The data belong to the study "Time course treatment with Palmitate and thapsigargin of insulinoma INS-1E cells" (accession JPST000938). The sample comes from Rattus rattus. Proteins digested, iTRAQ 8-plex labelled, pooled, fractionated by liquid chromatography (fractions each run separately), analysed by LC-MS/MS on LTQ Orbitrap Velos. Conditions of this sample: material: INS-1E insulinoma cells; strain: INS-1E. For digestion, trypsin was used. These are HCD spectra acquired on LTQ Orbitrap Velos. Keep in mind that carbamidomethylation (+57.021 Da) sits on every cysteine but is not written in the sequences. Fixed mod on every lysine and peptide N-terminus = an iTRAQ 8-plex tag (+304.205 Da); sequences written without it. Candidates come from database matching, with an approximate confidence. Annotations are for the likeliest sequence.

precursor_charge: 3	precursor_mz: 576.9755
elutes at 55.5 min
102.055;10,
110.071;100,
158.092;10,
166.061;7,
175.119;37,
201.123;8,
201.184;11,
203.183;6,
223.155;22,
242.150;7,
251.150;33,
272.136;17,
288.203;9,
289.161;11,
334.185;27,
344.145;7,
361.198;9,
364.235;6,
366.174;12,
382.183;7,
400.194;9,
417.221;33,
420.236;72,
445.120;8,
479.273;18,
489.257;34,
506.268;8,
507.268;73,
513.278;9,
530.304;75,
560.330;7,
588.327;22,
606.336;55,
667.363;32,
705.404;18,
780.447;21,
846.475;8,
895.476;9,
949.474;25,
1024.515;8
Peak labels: 175.12 (y1) | 289.16 (y2) | 417.22 (y3) | 530.30 (y4) | 667.36 (y5) | 334.19 (y5^2+) | 780.45 (y6) | 895.48 (y7) | 1024.52 (y8) | 420.24 (b1) | 507.27 (b2) | 606.34 (b3) | 705.40 (b4) | 949.47 (b6) | 158.09 (y1-NH3) | 272.14 (y2-NH3) | 400.19 (y3-NH3) | 513.28 (y4-NH3) | 489.26 (b2-H2O) | 588.33 (b3-H2O) | 479.27 (a2) | 223.16 (internal-LH-CO) | 242.15 (internal-LQ) | 251.15 (internal-LH) | 344.15 (internal-VED) | 364.24 (internal-LHL) | 366.17 (internal-DLH) | 102.06 (E immonium) | 110.07 (H immonium)
ID: DSVVEDLHLQNR
Assignment confidence: 99%
Chemical formula: C66[13C]7H121N22[15N]O25
Monoisotopic mass: 1727.9109 Da
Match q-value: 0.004